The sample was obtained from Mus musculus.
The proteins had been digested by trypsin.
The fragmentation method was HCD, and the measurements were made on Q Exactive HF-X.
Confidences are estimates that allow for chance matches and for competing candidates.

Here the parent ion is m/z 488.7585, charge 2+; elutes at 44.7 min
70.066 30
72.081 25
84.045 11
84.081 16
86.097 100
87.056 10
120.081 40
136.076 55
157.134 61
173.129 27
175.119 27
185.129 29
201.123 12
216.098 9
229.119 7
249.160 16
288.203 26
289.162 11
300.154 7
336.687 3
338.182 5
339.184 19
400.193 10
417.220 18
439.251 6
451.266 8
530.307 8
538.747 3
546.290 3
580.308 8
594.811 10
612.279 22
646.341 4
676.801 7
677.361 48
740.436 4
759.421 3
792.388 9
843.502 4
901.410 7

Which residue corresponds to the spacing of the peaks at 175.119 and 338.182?
The difference is 163.063, which corresponds to tyrosine (Y), residue mass 163.063.

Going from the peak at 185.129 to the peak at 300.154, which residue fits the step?
A residue mass of 115.027, that of aspartate (D), matches the observed gap of 115.025.

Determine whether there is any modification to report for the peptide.
No reportable modification.

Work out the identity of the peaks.
y1 +R = 175.119, y2 +Y = 338.182, y3 +I = 451.266, y4 +E = 580.308, y5 +P = 677.361, y5^2 = 339.184, y6 +D = 792.388, b2 +AL = 185.129, b3 +D = 300.154, a2 = 157.134, int LD-CO = 201.123, int LD = 229.119, imm. P = 70.066, imm. E-H2O = 84.045, imm. L/I = 86.097, imm. Y = 136.076

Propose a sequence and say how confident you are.
ALDPEIYR
Confidence in the match: 0.99
Other candidates: -